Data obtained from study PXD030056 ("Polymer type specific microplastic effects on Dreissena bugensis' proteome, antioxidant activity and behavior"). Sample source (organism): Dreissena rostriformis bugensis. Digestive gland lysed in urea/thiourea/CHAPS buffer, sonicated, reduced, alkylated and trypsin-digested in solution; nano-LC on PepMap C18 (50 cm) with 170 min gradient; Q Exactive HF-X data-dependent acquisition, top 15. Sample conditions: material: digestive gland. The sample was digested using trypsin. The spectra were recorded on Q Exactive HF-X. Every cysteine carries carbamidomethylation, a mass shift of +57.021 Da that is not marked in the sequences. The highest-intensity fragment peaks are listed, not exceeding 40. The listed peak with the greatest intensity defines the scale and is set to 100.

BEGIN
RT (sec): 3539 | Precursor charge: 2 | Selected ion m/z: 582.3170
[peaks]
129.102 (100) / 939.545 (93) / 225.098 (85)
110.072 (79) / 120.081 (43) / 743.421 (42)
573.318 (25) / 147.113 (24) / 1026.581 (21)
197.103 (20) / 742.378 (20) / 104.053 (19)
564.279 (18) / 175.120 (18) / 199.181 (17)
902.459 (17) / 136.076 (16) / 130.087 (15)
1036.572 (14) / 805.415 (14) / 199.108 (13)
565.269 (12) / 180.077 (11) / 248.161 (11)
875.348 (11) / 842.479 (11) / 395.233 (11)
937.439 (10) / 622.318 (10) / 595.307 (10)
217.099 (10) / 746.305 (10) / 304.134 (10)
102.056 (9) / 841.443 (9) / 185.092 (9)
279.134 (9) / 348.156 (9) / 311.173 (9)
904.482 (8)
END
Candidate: HSPVPVLVCR (0.85); else HSPVPVIVCR (0.05)
Leucine and isoleucine cannot be told apart here.
PTMs: only the fixed ones; Molecular formula: C51H86N16O13S; Explained intensity: 45%; Cleavages seen: 5 of 9; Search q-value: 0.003; Measured neutral mass: 1162.619 Da; Order not shown by the fragments: P5-C9
Peak identities (top candidate): 175.120 -> y1; 743.421 -> y6; 842.479 -> y7; 939.545 -> y8; 1026.581 -> y9; 225.098 -> b2; 197.103 -> a2; 573.318 -> parent-H2O++; 185.092 -> int. SP; 110.072 -> immonium H